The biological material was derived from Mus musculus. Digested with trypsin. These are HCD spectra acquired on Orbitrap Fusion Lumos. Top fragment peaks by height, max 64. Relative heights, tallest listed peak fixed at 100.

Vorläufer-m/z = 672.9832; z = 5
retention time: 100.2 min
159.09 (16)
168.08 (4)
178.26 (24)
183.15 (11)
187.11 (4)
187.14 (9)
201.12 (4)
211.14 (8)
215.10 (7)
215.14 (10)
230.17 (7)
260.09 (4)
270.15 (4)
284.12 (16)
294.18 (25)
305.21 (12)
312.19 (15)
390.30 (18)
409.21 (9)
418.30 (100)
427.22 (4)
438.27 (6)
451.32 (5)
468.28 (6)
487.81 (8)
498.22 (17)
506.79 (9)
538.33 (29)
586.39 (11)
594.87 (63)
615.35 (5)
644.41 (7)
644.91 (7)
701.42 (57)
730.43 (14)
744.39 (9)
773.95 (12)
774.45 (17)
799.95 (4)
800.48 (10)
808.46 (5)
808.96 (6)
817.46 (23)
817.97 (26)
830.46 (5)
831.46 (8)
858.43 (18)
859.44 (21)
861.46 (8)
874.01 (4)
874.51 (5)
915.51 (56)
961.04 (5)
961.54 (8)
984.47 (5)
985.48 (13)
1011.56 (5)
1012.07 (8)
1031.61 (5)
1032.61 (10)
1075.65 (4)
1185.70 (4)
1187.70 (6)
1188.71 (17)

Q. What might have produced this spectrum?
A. [TMTpro]-IPADVDPLTITSSLSSDGVLTVNGPRK[TMTpro] (confidence 0.99)

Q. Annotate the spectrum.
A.
  183.15 int PL-CO
  187.11 int DV-CO
  187.14 int LT-CO
  201.12 int SL
  211.14 int PL
  215.10 int DV
  215.14 int LT
  260.09 int SDG
  284.12 int PAD
  294.18 int PLT-H2O
  305.21 tag ion
  312.19 int PLT
  390.30 a1
  418.30 b1
  427.22 int DPLT
  438.27 y5^2
  451.32 y1
  487.81 y6^2
  498.22 int PADVD
  538.33 y7^2
  586.39 b3
  594.87 y8^2
  644.41 y9^2
  644.91 y9^2 M+1
  701.42 b4
  730.43 y11^2
  773.95 y12^2
  774.45 y12^2 M+1
  800.48 b5
  808.46 y13-H2O^2
  808.96 y13-NH3^2
  817.46 y13^2
  817.97 y13^2 M+1
  874.01 y14^2
  874.51 y14^2 M+1
  915.51 b6
  961.04 y16^2
  961.54 y16^2 M+1
  1011.56 y17^2
  1012.07 y17^2 M+1
  1075.65 y7